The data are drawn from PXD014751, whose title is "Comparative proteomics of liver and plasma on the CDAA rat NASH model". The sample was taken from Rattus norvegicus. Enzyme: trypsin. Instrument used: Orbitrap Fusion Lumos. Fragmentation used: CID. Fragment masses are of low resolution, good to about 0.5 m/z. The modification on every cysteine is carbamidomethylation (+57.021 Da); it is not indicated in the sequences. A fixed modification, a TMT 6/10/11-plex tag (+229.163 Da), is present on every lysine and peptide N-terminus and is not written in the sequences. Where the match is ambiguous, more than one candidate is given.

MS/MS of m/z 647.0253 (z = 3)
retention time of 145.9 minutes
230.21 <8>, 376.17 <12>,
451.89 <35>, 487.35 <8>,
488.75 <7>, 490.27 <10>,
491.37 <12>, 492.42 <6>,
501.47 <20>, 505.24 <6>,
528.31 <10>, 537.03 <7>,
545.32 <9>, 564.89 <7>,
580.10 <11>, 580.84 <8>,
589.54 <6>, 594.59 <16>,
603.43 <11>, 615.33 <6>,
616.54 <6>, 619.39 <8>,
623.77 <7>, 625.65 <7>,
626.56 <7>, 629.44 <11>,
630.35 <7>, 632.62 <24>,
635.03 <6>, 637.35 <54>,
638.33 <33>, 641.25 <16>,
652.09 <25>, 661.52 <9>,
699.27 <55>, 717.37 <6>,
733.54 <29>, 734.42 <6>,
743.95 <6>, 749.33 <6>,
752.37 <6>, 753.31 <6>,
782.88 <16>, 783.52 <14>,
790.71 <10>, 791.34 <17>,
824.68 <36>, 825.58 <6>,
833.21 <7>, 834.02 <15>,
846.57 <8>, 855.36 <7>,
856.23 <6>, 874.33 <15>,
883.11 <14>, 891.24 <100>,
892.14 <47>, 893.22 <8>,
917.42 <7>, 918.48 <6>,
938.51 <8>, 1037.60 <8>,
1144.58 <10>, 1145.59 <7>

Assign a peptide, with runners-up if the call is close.
EGKEVWDYVTVR (99%)

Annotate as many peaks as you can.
{"637.35": "y5", "752.37": "y6", "938.51": "y7", "1037.60": "y8", "791.34": "y11++", "451.89": "b4++", "501.47": "b5++", "594.59": "b6++", "652.09": "b7++", "733.54": "b8++", "782.88": "b9++", "883.11": "b11++", "619.39": "y5-H2O", "824.68": "b10-H2O++", "641.25": "parent-H2O+++"}

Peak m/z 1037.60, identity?
The annotation at m/z 1037.60 is y8, which stands for the last 8 residues (VWDYVTVR), charge 1+.

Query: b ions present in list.
b4, b5, b6, b7, b8, b9 and b11.

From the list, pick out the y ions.
y5, y6, y7, y8 and y11.

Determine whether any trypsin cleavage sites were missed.
No cut occurred after K3, so the count is 1.